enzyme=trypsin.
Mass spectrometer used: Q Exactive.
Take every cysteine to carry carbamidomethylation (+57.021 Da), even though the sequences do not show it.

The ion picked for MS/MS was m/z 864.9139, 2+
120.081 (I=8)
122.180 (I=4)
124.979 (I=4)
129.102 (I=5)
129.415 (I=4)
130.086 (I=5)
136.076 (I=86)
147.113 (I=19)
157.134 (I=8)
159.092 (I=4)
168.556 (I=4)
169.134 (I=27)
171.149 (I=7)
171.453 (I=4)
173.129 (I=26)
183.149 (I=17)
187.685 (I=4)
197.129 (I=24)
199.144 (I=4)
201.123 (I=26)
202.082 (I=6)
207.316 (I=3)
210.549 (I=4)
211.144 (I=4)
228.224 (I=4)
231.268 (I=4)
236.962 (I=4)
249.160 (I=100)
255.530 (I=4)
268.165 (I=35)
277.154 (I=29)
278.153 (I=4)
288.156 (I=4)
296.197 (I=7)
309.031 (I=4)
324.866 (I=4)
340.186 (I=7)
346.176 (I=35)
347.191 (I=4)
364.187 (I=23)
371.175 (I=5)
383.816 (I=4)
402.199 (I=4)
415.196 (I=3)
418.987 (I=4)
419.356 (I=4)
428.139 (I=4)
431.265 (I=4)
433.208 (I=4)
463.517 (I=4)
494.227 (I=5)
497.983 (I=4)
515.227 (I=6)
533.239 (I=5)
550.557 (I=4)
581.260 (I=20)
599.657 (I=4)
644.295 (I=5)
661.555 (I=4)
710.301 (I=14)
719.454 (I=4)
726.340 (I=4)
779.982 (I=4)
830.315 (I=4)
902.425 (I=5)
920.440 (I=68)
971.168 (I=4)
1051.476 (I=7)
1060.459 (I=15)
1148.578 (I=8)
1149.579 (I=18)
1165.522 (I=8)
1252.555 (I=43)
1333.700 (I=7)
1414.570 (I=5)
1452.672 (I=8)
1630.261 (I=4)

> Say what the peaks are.
147.113	y1
278.153	y2
494.227	y4
581.260	y5
710.301	y6
920.440	y8
1051.476	y9
1165.522	y10
1252.555	y11
1452.672	y13
277.154	b2
364.187	b3
129.102	y1-18
130.086	y1-17
902.425	y8-18
346.176	b3-18
249.160	a2
173.129	internal-IS-28
183.149	internal-PI-28
201.123	internal-IS
202.082	internal-SN
211.144	internal-PI
288.156	internal-SIS
340.186	internal-PIE
402.199	internal-SISN
136.076	Imm-Y

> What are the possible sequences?
YISISNMPIESSEMK (0.99)

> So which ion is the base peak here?
m/z 249.160 is due to a2, that is, the first 2 residues (YI), charge 1+, minus CO.

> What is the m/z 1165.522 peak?
Peak m/z 1165.522 -> y10: the last 10 residues (NMPIESSEMK), charge 1+.

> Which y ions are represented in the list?
y1, y2, y4, y5, y6, y8, y9, y10, y11 and y13.

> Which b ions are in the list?
b2 and b3.